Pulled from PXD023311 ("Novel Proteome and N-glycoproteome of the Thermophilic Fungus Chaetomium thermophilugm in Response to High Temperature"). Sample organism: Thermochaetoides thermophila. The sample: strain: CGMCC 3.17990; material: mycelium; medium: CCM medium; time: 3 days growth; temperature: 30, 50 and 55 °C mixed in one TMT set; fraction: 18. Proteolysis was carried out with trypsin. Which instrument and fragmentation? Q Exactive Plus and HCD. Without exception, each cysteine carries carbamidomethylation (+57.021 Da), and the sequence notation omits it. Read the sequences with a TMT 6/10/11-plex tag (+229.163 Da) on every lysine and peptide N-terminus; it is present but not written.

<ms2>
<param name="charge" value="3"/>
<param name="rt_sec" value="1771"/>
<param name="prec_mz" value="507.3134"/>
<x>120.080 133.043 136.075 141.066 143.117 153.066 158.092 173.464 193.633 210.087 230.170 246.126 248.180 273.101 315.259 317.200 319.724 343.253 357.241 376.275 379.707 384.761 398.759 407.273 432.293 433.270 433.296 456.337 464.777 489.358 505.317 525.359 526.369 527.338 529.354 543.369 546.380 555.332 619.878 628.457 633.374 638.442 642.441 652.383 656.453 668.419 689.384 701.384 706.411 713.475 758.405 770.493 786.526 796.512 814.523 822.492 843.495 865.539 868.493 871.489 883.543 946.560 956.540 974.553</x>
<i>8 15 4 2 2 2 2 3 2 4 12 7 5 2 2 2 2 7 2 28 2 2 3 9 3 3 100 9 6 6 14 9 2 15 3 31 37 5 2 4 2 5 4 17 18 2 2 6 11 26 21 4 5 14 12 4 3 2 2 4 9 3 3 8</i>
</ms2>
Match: LLSLGTCLGK
Reliability: secure
Calculated mass: 1518.9209 Da | Explained intensity: 65% | Bonds covered: 9 of 9 | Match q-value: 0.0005 | From protein: 60S ribosome subunit biogenesis protein NIP7 (CTHT_0022410, G0S435) | Species: Chaetomium thermophilum | Stretches of unproven order: none
Fragment ions:
y2	433.296
y3	546.380
b3	543.369
y1	376.275
b5	713.475
b4	656.453
imm. C(cam)	133.043
b6-H2O	796.512
b6	814.523
tag ion	230.170
y4	706.411
b2	456.337
b3-H2O	525.359
b7	974.553
b1	343.253
b4-H2O	638.442
a6	786.526
a4	628.457
a7	946.560
b7-H2O	956.540
y3-NH3	529.354
a1	315.259
y4-NH3	689.384